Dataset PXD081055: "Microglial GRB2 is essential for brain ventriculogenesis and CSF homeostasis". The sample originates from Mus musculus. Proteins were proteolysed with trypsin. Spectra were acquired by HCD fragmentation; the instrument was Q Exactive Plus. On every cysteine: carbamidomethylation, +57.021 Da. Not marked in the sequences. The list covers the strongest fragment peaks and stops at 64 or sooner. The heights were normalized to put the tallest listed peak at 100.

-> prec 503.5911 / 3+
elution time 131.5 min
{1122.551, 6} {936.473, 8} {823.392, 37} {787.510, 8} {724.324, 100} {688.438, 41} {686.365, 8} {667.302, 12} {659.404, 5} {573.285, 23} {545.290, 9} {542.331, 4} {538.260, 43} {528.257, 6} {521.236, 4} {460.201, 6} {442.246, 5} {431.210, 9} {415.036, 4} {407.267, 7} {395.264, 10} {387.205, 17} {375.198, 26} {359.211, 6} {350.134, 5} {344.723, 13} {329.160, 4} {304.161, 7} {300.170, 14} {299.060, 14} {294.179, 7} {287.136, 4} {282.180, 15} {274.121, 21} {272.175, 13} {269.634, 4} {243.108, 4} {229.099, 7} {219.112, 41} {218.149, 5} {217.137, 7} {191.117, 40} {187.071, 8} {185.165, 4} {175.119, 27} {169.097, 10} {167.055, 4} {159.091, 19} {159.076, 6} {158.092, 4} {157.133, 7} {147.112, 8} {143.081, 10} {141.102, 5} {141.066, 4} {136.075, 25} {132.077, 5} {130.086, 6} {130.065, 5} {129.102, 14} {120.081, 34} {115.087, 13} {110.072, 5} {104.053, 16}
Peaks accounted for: 104.053 [imm M]; 115.087 [a2]; 136.075 [imm Y]; 143.081 [b2]; 158.092 [y1-NH3]; 159.076 [GE-CO internal]; 159.091 [imm W]; 175.119 [y1]; 187.071 [GE internal]; 269.634 [y4++]; 272.175 [IW-CO internal]; 274.121 [b3]; 287.136 [y2-NH3]; 300.170 [IW internal]; 304.161 [y2]; 350.134 [GEY internal]; 359.211 [a4]; 375.198 [y3]; 387.205 [b4]; 431.210 [MIW internal]; 521.236 [y4-NH3]; 538.260 [y4]; 545.290 [a5]; 573.285 [b5]; 667.302 [y5]; 686.365 [b6]; 724.324 [y6]; 823.392 [y7]; 936.473 [y8]; 1122.551 [y9]
Possible identities: {"AAMIWIVGEYAER": 0.99}
Modified residues: none
Formula: C69H105N17O19S
Calculated mass: 1507.7493 Da
Precursor error: +1.4 ppm
Intensity explained: 58%
Neutral mass: 1507.751 Da